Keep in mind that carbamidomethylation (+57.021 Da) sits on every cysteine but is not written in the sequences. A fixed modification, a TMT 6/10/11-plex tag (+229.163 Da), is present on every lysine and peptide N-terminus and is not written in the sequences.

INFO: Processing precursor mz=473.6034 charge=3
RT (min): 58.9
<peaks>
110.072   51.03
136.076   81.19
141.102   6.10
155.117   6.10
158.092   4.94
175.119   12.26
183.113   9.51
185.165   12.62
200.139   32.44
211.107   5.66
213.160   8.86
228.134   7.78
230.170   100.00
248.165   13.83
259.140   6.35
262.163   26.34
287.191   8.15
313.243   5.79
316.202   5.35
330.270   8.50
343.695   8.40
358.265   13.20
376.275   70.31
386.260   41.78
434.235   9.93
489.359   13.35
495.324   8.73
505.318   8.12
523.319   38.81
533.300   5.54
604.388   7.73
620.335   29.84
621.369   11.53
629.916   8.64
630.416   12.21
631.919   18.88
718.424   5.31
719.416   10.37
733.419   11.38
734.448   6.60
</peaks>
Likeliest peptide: GVHYISVSATR
Confidence in the match: 0.99
Other candidates: n/a
Modifications: only the fixed ones
Monoisotopic mass: 1417.7881 Da
Explained intensity: 61%
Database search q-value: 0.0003
Observed mass: 1417.788 Da
Order taken from the database: S8-T10
Fragment annotation: 110.07 = immonium H, 136.08 = immonium Y, 158.09 = y1-NH3, 175.12 = y1, 230.17 = whole tag, 259.14 = y2-NH3, 262.16 = b3 2+, 287.19 = b1, 343.70 = b4 2+, 358.27 = a2, 386.26 = b2, 434.24 = y4, 495.32 = a3, 523.32 = b3, 533.30 = y5, 620.34 = y6, 733.42 = y7

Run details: The sample analysed here came from Canis lupus familiaris. Cerebrospinal fluid proteomes of healthy dogs, dogs with idiopathic epilepsy with or without antiepileptic medication, and dogs with seizures due to structural brain abnormalities were compared. Individual samples were TMT-labelled and multiplexed with a pooled internal standard. Conditions of this sample: material: cerebrospinal fluid. Digestion of the proteins employed trypsin. Instrument for these spectra: Q Exactive Plus.